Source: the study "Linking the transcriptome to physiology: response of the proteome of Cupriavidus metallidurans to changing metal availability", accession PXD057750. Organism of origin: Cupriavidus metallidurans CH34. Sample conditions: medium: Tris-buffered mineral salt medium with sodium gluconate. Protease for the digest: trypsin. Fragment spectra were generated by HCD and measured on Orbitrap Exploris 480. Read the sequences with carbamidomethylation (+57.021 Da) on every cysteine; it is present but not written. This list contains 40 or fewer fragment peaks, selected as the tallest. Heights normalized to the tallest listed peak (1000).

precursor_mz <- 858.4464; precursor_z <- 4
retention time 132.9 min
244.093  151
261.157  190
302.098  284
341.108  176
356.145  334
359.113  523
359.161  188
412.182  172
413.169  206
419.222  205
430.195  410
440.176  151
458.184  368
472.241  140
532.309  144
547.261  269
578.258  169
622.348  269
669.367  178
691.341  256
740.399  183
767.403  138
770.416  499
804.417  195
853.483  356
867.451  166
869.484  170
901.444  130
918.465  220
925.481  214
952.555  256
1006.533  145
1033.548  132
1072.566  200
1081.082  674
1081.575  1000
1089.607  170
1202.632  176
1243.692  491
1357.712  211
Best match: DGEGVVTAADIELPHDVEIINPGHVIAHLSAGGK
Match probability: 0.90
Other contenders: none
Mods: none; Formula: C150H240N42O50; Share of listed intensity explained: 67%; Measured neutral mass: 3429.756 Da
Peak identities:
244.093  151 internal GEG
261.157  190 y3
302.098  284 b3
341.108  176 b4-H2O
356.145  334 ?
359.113  523 b4
359.161  188 ?
412.182  172 ?
413.169  206 ?
419.222  205 y5
430.195  410 a5
440.176  151 b5-H2O
458.184  368 b5
472.241  140 ?
532.309  144 y6
547.261  269 ?
578.258  169 internal PHDVE
622.348  269 y13++
669.367  178 y7
691.341  256 internal PHDVEI
740.399  183 y8
767.403  138 ?
770.416  499 ?
804.417  195 ?
853.483  356 y9
867.451  166 ?
869.484  170 ?
901.444  130 ?
918.465  220 ?
925.481  214 ?
952.555  256 y10
1006.533  145 ?
1033.548  132 ?
1072.566  200 y21-NH3++
1081.082  674 y21++
1081.575  1000 y21++ isotope
1089.607  170 y11
1202.632  176 ?
1243.692  491 y13
1357.712  211 y14